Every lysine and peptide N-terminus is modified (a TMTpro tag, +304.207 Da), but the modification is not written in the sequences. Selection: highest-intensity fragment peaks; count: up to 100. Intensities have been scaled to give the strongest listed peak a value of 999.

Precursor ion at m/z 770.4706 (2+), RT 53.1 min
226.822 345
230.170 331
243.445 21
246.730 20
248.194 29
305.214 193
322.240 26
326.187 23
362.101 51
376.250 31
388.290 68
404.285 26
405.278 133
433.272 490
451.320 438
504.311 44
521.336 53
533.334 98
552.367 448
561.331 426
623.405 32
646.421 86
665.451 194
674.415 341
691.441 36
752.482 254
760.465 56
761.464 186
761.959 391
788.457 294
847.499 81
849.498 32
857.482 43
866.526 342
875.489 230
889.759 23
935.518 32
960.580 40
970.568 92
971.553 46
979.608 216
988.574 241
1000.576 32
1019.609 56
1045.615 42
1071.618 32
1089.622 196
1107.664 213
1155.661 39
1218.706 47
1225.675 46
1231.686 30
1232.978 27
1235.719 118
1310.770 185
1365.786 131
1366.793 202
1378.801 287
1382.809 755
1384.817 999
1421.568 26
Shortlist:
- QQLNSLTK | near certain, 99%
Formula: C55[13C]14H120N14[15N]4O20; Monoisotopic mass: 1538.9277 Da; Precursor mass error: -0.7 ppm; Matched intensity: 58%; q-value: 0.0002; Neutral mass: 1538.927 Da; Residues whose order the peaks leave open: none
Ions assigned: tag ion = 305.214 | a1 = 405.278 | b1 = 433.272 | y1 = 451.320 | a2 = 533.334 | y2 = 552.367 | b2 = 561.331 | a3 = 646.421 | y3 = 665.451 | b3 = 674.415 | y4 = 752.482 | a4 = 760.465 | precursor-H2O²⁺ = 761.464 | precursor-NH3²⁺ = 761.959 | b4 = 788.457 | a5 = 847.499 | y5-NH3 = 849.498 | b5-H2O = 857.482 | y5 = 866.526 | b5 = 875.489 | a6 = 960.580 | b6-H2O = 970.568 | b6-NH3 = 971.553 | y6 = 979.608 | b6 = 988.574 | b7-H2O = 1071.618 | b7 = 1089.622 | y7 = 1107.664

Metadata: Proteins were subjected to digestion with trypsin. Mass spectrometer used: Orbitrap Fusion Lumos.